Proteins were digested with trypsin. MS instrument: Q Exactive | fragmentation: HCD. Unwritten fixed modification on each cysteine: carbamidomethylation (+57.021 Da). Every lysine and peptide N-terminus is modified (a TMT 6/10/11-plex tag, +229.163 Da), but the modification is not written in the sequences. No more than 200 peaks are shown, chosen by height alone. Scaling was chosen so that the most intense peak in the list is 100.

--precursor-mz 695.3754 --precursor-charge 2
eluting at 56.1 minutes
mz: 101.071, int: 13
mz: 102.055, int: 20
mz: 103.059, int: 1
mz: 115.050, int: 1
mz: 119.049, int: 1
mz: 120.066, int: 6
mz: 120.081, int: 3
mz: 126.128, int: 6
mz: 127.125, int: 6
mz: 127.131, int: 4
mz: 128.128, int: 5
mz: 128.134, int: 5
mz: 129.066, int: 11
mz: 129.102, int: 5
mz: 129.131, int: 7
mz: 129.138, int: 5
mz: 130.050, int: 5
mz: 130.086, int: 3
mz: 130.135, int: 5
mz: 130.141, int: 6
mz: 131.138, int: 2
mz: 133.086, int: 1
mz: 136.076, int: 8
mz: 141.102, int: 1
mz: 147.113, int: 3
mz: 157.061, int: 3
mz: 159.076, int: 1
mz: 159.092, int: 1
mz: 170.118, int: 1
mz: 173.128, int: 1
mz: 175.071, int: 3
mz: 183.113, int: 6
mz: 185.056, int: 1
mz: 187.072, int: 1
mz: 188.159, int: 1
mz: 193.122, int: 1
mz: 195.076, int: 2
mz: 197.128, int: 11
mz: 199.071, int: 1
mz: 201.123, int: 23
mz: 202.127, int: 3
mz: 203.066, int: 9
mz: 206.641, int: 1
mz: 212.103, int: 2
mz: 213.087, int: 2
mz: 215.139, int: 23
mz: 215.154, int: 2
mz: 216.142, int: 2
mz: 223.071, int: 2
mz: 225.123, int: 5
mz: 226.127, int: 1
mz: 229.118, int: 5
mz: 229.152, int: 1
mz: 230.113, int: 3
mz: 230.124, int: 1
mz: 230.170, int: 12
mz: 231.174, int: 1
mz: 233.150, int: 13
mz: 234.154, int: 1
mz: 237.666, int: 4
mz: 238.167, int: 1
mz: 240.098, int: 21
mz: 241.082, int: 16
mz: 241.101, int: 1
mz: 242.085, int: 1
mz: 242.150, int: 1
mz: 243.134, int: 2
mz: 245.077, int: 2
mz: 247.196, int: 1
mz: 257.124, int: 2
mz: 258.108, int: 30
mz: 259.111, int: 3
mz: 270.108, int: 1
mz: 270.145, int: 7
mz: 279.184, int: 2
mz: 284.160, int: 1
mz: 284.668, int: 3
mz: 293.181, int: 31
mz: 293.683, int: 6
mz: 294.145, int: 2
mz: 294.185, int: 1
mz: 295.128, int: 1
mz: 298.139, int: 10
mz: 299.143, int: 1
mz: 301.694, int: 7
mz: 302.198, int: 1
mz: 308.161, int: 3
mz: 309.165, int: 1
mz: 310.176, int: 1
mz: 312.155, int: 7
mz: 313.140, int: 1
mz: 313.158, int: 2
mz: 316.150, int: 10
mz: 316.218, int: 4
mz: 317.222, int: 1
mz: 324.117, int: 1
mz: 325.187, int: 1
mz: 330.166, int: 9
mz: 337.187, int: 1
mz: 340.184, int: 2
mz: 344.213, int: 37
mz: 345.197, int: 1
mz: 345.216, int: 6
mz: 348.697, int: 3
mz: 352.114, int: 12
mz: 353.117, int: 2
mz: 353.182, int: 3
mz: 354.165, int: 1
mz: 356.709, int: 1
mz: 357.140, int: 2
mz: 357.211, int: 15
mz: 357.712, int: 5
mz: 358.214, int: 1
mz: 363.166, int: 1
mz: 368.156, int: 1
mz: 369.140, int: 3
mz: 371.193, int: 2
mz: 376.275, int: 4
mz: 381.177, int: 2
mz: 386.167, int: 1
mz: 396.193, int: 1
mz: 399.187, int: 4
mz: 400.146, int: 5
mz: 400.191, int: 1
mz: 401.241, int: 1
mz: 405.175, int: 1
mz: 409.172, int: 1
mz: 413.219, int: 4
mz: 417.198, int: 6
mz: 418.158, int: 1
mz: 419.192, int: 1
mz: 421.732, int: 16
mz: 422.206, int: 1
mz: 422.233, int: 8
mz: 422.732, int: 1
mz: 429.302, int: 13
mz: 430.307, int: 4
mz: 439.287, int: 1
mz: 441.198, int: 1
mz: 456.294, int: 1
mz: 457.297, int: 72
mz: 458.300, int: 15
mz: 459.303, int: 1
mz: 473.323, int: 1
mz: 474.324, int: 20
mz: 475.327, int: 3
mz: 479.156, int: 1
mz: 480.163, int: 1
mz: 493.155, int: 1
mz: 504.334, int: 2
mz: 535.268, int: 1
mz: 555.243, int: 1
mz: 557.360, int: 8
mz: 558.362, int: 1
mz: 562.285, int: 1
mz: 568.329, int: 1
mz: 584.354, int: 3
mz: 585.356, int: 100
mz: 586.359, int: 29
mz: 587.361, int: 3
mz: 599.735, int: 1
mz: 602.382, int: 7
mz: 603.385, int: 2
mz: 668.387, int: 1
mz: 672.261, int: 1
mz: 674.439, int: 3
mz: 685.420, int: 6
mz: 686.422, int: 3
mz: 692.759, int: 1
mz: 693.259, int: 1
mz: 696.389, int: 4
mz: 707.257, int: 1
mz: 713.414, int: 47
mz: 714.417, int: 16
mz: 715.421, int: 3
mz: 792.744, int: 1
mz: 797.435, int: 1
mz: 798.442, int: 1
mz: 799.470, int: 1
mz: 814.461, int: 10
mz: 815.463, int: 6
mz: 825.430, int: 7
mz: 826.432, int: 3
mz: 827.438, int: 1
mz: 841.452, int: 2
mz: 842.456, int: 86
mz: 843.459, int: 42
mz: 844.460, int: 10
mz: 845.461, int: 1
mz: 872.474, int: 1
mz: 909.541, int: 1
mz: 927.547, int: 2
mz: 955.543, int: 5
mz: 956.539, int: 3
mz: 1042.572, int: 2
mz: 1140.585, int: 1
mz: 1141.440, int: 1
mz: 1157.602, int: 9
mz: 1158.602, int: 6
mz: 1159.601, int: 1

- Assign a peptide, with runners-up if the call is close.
  NLQQEISDLT
Estimated probability: 0.99

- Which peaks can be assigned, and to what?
  m/z 101.071: imm. Q
m/z 102.055: y1-H2O
m/z 103.059: y1-H2O isotope
m/z 120.066: y1
m/z 126.128: reporter
m/z 127.125: reporter
m/z 127.131: reporter
m/z 128.128: reporter
m/z 128.134: reporter
m/z 129.131: reporter
m/z 129.138: reporter
m/z 130.135: reporter
m/z 130.141: reporter
m/z 131.138: reporter
m/z 173.128: IS-CO internal
m/z 175.071: SD-CO internal
m/z 183.113: IS-H2O internal
m/z 185.056: SD-H2O internal
m/z 201.123: IS internal
m/z 202.127: IS internal isotope
m/z 203.066: SD internal
m/z 215.139: y2-H2O
m/z 216.142: y2-H2O isotope
m/z 225.123: EI-H2O internal
m/z 226.127: EI-H2O internal isotope
m/z 229.118: DL internal
m/z 230.113: QE-CO internal
m/z 230.124: DL internal isotope
m/z 230.170: intact tag
m/z 231.174: intact tag isotope
m/z 233.150: y2
m/z 234.154: y2 isotope
m/z 240.098: QE-H2O internal
m/z 241.101: QE-H2O internal isotope
m/z 242.150: LQ internal
m/z 243.134: EI internal
m/z 257.124: QQ internal
m/z 258.108: QE internal
m/z 259.111: QE internal isotope
m/z 298.139: ISD-H2O internal
m/z 299.143: ISD-H2O internal isotope
m/z 316.150: ISD internal
m/z 316.218: a1
m/z 317.222: a1 isotope
m/z 330.166: y3-H2O
m/z 344.213: b1
m/z 345.216: b1 isotope
m/z 353.182: QEI-H2O internal
m/z 368.156: QQE-H2O internal
m/z 371.193: QEI internal
m/z 386.167: QQE internal
m/z 417.198: y4-H2O
m/z 429.302: a2
m/z 430.307: a2 isotope
m/z 439.287: b2-H2O
m/z 457.297: b2
m/z 458.300: b2 isotope
m/z 459.303: b2 2nd isotope
m/z 557.360: a3
m/z 558.362: a3 isotope
m/z 568.329: b3-NH3
m/z 585.356: b3
m/z 586.359: b3 isotope
m/z 587.361: b3 2nd isotope
m/z 685.420: a4
m/z 686.422: a4 isotope
m/z 713.414: b4
m/z 714.417: b4 isotope
m/z 715.421: b4 2nd isotope
m/z 814.461: a5
m/z 815.463: a5 isotope
m/z 825.430: b5-NH3
m/z 826.432: b5-NH3 isotope
m/z 827.438: b5-NH3 2nd isotope
m/z 842.456: b5
m/z 843.459: b5 isotope
m/z 844.460: b5 2nd isotope
m/z 845.461: b5 3rd isotope
m/z 927.547: a6
m/z 955.543: b6
m/z 956.539: b6 isotope
m/z 1042.572: b7
m/z 1157.602: b8
m/z 1158.602: b8 isotope
m/z 1159.601: b8 2nd isotope